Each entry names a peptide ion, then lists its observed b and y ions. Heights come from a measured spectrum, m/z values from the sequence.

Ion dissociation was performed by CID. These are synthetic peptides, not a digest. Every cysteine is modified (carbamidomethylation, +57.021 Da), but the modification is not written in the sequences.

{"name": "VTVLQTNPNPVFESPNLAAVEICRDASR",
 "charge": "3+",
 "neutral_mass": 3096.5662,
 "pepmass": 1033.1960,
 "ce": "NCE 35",
 "mz_array": [541.334, 624.312, 642.382, 756.425, 786.402, 829.918, 894.439, 967.521, 1006.473, 1066.034, 1123.055, 1163.642, 1171.582, 1228.603, 1279.127, 1343.156, 1399.698],
 "intensity_array": [1, 2, 1, 4, 2, 6, 3, 5, 1, 15, 5, 2, 100, 21, 26, 10, 2],
 "label": ["b5", "y11^2+", "b6", "b7", "y14^2+", "y15^2+", "y16^2+", "b9", "y8", "y19^2+", "y20^2+", "b11", "y21^2+", "y22^2+", "y23^2+", "y24^2+", "y25^2+"]}

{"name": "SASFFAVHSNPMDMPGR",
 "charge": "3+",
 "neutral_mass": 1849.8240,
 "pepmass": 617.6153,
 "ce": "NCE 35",
 "mz_array": [246.108, 329.193, 393.177, 402.181, 459.202, 460.234, 502.718, 524.746, 540.245, 571.247, 573.272, 575.261, 620.782, 638.793, 656.300, 696.306, 706.301, 710.351, 729.834, 761.826, 803.354, 838.863, 847.410, 917.397, 1004.429, 1048.485],
 "intensity_array": [3, 11, 3, 67, 3, 17, 4, 14, 4, 19, 15, 41, 1, 12, 22, 16, 5, 5, 58, 8, 57, 7, 100, 2, 2, 19],
 "label": ["b3", "y3", "b4", "y7^2+", "y8^2+", "y4", "y9^2+", "b10^2+", "b5", "y10^2+", "b11^2+", "y5", "y11^2+", "b12^2+", "y12^2+", "b13^2+", "y6", "b7", "y13^2+", "b14^2+", "y7", "b16^2+", "b8", "y8", "y9", "b10"]}

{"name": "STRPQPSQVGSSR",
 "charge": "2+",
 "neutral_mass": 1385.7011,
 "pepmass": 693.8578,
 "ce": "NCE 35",
 "mz_array": [317.169, 345.188, 406.204, 409.212, 442.241, 491.259, 505.273, 521.767, 570.299, 599.818, 633.331, 650.342, 667.352, 720.363, 754.384, 817.416, 882.443, 945.475, 981.511, 1038.533, 1042.528, 1125.565, 1212.597],
 "intensity_array": [3, 23, 5, 1, 2, 1, 6, 9, 17, 5, 3, 3, 5, 2, 3, 50, 11, 3, 14, 8, 100, 5, 8],
 "label": ["y6^2+", "b3", "y4", "y8^2+", "b4", "b9^2+", "y5", "y10^2+", "b5", "y11^2+", "y6", "y12^2+", "b6", "y7", "b7", "y8", "b8", "y9", "b9", "b10", "y10", "b11", "b12"]}

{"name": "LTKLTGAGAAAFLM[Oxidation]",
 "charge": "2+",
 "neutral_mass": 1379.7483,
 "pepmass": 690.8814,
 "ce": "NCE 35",
 "mz_array": [215.139, 279.137, 343.234, 426.206, 442.764, 456.318, 478.282, 497.243, 551.816, 557.366, 568.280, 583.816, 608.358, 614.387, 634.339, 639.317, 685.424, 696.339, 742.446, 767.376, 813.483, 824.397, 884.520, 925.445, 955.557, 1038.529, 1102.625, 1166.624, 1215.710],
 "intensity_array": [6, 49, 15, 45, 9, 34, 8, 45, 9, 89, 58, 28, 23, 28, 34, 28, 3, 5, 20, 31, 51, 100, 63, 43, 89, 31, 92, 12, 94],
 "label": ["b2", "y2", "b3", "y3", "b10^2+", "b4", "b11^2+", "y4", "b12^2+", "b5", "y5", "y12^2+", "b13^2+", "b6", "y13^2+", "y6", "b7", "y7", "b8", "y8", "b9", "y9", "b10", "y10", "b11", "y11", "b12", "y12", "b13"]}

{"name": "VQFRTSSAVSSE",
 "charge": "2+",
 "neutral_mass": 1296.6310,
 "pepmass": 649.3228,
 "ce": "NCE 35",
 "mz_array": [228.134, 235.092, 322.124, 421.193, 439.230, 488.764, 492.230, 531.304, 532.280, 535.759, 575.796, 579.262, 599.789, 632.352, 719.383, 767.342, 806.416, 877.453, 923.443, 976.521, 1063.553, 1070.511, 1150.585],
 "intensity_array": [3, 9, 24, 10, 8, 7, 3, 4, 9, 2, 16, 5, 3, 8, 8, 3, 8, 25, 3, 100, 26, 16, 3],
 "label": ["b2", "y2", "y3", "y4", "b8^2+", "b9^2+", "y5", "b4", "b10^2+", "y10^2+", "b11^2+", "y6", "y11^2+", "b5", "b6", "y8", "b7", "b8", "y9", "b9", "b10", "y10", "b11"]}

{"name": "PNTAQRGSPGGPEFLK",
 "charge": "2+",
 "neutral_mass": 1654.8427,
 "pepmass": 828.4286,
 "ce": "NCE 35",
 "mz_array": [260.197, 313.151, 384.188, 407.265, 455.230, 466.248, 483.741, 494.759, 512.246, 536.308, 560.778, 625.300, 633.361, 636.838, 668.347, 672.357, 690.382, 698.834, 722.881, 725.369, 747.404, 755.376, 779.902, 812.401, 844.456, 909.454, 931.488, 966.475, 988.510, 1023.497, 1120.549, 1144.611, 1249.592, 1272.670, 1343.707, 1396.660, 1444.754, 1509.745],
 "intensity_array": [4, 6, 4, 19, 4, 1, 1, 3, 8, 4, 4, 32, 23, 2, 24, 14, 65, 59, 23, 13, 21, 44, 10, 100, 68, 5, 8, 23, 19, 41, 2, 8, 44, 5, 4, 18, 2, 13],
 "label": ["y2", "b3", "b4", "y3", "b9^2+", "y9^2+", "b10^2+", "y10^2+", "b5", "y4", "b12^2+", "b13^2+", "y5", "y12^2+", "b6", "y13^2+", "y6", "b14^2+", "y14^2+", "b7", "y7", "b15^2+", "y15^2+", "b8", "y8", "b9", "y9", "b10", "y10", "b11", "b12", "y11", "b13", "y12", "y13", "b14", "y14", "b15"]}

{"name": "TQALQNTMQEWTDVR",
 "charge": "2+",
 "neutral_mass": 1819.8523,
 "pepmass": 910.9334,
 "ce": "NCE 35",
 "mz_array": [274.187, 301.151, 389.214, 414.235, 490.262, 542.293, 656.336, 676.341, 704.320, 757.384, 760.862, 796.380, 805.384, 860.410, 888.424, 933.442, 1016.483, 1064.483, 1145.526, 1165.531, 1279.574, 1331.605, 1407.632, 1432.653, 1520.716, 1547.679, 1591.753, 1646.748],
 "intensity_array": [19, 16, 19, 14, 38, 16, 8, 62, 11, 14, 11, 35, 62, 8, 35, 59, 19, 57, 30, 51, 100, 27, 57, 19, 24, 24, 24, 22],
 "label": ["y2", "b3", "y3", "b4", "y4", "b5", "b6", "y5", "y11^2+", "b7", "y12^2+", "y13^2+", "y6", "y14^2+", "b8", "y7", "b9", "y8", "b10", "y9", "y10", "b11", "y11", "b12", "y12", "b13", "y13", "b14"]}

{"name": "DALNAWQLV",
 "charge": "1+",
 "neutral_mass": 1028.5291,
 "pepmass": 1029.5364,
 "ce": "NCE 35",
 "mz_array": [485.235, 545.308, 671.315, 730.388, 799.373, 843.472, 912.457, 914.509],
 "intensity_array": [4, 4, 18, 5, 32, 3, 100, 1],
 "label": ["b5", "y4", "b6", "y6", "b7", "y7", "b8", "y8"]}